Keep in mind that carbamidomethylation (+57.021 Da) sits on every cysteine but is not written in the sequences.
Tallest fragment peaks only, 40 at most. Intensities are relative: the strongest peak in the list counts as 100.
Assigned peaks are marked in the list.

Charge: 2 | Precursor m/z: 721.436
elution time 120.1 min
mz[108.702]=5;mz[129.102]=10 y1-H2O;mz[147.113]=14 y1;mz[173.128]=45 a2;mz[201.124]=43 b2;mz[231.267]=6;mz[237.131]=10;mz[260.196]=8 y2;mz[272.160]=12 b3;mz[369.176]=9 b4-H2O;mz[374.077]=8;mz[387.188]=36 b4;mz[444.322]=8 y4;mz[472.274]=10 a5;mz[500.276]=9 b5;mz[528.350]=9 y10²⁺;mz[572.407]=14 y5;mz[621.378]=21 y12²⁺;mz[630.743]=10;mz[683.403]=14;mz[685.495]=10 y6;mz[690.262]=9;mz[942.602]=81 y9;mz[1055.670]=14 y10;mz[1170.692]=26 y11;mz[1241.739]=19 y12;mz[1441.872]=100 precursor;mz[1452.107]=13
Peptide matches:
#1 SLADIGEALKAIIK	very high
Molecular formula: C65H116N16O20
Monoisotopic mass: 1440.8552 Da
Cleavages seen: 9 of 13
Order not fixed by the main ion series: S1-L2, G6-A8, A11-I12

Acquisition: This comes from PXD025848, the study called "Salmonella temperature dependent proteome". Sample origin: Salmonella enterica subsp. enterica serovar Typhimurium str. 14028S. Sample conditions: strain: 14028s (NCTC 12023); genotype: wild type; material: whole cell lysate; treatment: growth temperature 20 °C; medium: LB medium. The digesting enzyme was trypsin. The peptides were measured on Q Exactive.